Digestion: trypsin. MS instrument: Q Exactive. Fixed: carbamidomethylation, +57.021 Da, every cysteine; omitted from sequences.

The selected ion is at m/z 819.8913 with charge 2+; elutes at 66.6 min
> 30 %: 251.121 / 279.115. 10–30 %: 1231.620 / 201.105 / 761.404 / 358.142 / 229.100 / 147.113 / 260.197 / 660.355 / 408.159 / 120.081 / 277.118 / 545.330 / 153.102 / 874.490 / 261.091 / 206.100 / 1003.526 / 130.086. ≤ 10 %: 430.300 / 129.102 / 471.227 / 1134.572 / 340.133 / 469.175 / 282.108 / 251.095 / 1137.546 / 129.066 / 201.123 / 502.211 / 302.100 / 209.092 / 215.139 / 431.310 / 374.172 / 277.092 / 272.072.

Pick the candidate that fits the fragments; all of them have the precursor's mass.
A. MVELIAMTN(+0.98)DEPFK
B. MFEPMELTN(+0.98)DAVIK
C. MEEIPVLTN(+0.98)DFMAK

Select B (MFEPMELTN(+0.98)DAVIK). b and y ions that find a matching peak: 1 for A, 12 for B and 2 for C.

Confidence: 0.99
Annotated peaks:
120.081 → F immonium
129.102 → y1-H2O
130.086 → y1-NH3
147.113 → y1
201.105 → int. PM-CO
215.139 → int. LT
229.100 → int. PM
251.121 → a2
260.197 → y2
261.091 → int. ME
277.118 → int. FE
279.115 → b2
302.100 → int. N(+0.98)DA
340.133 → int. EPM-H2O
358.142 → int. EPM
374.172 → int. FEP
408.159 → b3
430.300 → y4
471.227 → int. PMEL
545.330 → y5
660.355 → y6
761.404 → y7
874.490 → y8
1003.526 → y9
1134.572 → y10
1231.620 → y11